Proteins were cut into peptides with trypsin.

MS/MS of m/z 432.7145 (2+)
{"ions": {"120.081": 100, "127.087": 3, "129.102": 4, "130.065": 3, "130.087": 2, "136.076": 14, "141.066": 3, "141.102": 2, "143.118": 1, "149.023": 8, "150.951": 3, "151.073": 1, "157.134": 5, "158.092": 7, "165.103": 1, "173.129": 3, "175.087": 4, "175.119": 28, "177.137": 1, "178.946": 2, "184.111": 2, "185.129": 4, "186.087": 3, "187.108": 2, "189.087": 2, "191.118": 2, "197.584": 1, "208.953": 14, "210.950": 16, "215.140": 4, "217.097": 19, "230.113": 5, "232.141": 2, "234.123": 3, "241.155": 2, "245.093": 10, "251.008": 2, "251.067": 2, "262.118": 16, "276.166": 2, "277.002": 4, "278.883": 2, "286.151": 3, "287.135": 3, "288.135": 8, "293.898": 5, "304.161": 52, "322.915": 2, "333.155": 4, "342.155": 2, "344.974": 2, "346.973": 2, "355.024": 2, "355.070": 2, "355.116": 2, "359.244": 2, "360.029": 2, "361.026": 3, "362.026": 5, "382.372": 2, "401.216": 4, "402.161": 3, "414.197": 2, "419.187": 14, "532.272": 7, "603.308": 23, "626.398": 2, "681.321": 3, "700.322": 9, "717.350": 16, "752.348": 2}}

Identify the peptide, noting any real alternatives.
- FNALDER - 0.99

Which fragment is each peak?
| m/z | ion |
|---|---|
| 175.119 | y1+ |
| 304.161 | y2+ |
| 419.187 | y3+ |
| 532.272 | y4+ |
| 603.308 | y5+ |
| 717.350 | y6+ |
| 262.118 | b2+ |
| 333.155 | b3+ |
| 158.092 | y1-NH3+ |
| 286.151 | y2-H2O+ |
| 287.135 | y2-NH3+ |
| 402.161 | y3-NH3+ |
| 700.322 | y6-NH3+ |
| 245.093 | b2-NH3+ |
| 234.123 | a2+ |
| 157.134 | int(AL-CO) |
| 185.129 | int(AL) |
| 186.087 | int(NA) |
| 414.197 | int(NALD) |
| 120.081 | imm F |